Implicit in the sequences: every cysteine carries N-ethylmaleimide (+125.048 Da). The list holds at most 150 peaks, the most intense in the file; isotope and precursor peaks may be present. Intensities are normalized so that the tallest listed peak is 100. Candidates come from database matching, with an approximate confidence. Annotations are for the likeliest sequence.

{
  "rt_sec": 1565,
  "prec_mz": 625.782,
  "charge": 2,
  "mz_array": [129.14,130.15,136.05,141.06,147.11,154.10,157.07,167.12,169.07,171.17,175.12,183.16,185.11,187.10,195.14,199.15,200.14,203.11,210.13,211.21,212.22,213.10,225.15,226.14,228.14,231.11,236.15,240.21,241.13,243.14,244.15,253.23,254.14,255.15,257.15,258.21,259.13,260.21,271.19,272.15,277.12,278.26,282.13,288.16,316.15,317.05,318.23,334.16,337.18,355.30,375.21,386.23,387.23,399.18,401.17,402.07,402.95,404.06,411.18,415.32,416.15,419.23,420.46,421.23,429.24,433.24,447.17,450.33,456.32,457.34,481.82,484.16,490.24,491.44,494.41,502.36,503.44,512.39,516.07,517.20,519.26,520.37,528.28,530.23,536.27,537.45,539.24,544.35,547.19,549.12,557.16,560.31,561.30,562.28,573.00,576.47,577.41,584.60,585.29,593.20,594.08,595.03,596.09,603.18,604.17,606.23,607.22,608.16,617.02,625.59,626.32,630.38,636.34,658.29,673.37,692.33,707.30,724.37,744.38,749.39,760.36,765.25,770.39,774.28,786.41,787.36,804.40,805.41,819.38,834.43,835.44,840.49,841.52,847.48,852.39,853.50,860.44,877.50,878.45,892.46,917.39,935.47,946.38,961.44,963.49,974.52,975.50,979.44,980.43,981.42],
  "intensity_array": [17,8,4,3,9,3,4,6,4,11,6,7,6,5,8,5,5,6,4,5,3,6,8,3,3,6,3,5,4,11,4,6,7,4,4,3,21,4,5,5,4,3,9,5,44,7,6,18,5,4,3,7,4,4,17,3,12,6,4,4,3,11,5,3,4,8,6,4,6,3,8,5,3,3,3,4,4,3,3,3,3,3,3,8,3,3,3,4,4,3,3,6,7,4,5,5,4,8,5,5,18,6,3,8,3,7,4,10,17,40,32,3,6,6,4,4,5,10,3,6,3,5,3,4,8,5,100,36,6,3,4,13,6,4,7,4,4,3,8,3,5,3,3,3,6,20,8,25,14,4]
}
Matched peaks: 147.11 [y1], 519.26 [y4], 707.30 [y6], 804.40 [y7], 402.95 [y7++], 974.52 [y9], 277.12 [b2], 334.16 [b3], 447.17 [b4], 544.35 [b5], 847.48 [b8], 129.14 [y1-H2O], 786.41 [y7-H2O], 259.13 [b2-H2O], 316.15 [b3-H2O], 429.24 [b4-H2O], 419.23 [a4], 617.02 [p-H2O++], 805.41 [y7 13C], 975.50 [y9 13C]
Top hit: (+42.01)-SM(+15.99)GLPTSDEQK
Chance of being right: 85%
Competing matches: n/a
PTMs: acetylation on the N-terminus and oxidation on M2
Theoretical neutral mass: 1249.5496 Da
Backbone bonds with an ion: 7 of 10
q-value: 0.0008
Neutral mass: 1249.549 Da

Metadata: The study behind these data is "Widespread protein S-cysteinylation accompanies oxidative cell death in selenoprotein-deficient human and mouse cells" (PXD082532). Organisms in this study: Homo sapiens and Mus musculus. In situ TCA precipitation, lysis with NEM thiol blocking, acetone re-precipitation, in-gel trypsin digestion; C18 nanoLC 130-min gradient, Orbitrap Fusion Lumos with FAIMS (-40/-55/-70 V), DDA with HCD and ion-trap MS2. Conditions of this sample: extract: in-gel tryptic digest. Digestion enzyme: trypsin. The measurements used Orbitrap Fusion Lumos as the mass spectrometer and HCD for fragmentation. MS2 resolution: low (0.5 m/z tolerance).